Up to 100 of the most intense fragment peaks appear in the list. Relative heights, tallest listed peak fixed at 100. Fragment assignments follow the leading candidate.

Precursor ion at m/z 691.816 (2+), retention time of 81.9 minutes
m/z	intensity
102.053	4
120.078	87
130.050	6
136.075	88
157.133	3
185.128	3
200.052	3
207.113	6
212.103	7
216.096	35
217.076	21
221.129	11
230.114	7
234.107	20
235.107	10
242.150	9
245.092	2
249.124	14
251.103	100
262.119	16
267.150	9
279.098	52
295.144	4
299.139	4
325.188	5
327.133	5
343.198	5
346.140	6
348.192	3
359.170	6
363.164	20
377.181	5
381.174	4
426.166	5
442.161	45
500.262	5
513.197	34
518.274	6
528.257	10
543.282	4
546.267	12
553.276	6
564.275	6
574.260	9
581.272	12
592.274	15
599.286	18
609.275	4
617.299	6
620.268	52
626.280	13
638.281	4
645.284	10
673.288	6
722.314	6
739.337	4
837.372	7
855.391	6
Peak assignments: 234.11 (y2), 381.17 (y3), 279.10 (b2), 442.16 (b3), 513.20 (b4), 626.28 (b5), 855.39 (b7), 102.05 (y1-H2O), 216.10 (y2-H2O), 363.16 (y3-H2O), 739.34 (y6-H2O), 837.37 (b7-H2O), 251.10 (a2), 157.13 (int. AL-CO), 185.13 (int. AL), 207.11 (int. YA-CO), 212.10 (int. QT-H2O), 221.13 (int. TF-CO), 230.11 (int. QT), 235.11 (int. YA), 242.15 (int. LQ), 249.12 (int. TF), 262.12 (int. FN), 267.15 (int. FF-CO), 295.14 (int. FF), 299.14 (int. YY-CO), 325.19 (int. LQT-H2O), 327.13 (int. YY), 343.20 (int. LQT), 348.19 (int. YAL), 359.17 (int. QTF-H2O), 377.18 (int. QTF), 120.08 (immonium F), 136.08 (immonium Y)
Match: DYYALQTFFNT (confidence 99%)
Explained intensity: 74%
Order taken from the database: D1-Y2, Q6-T7, N10-T11

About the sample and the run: Enzyme: trypsin.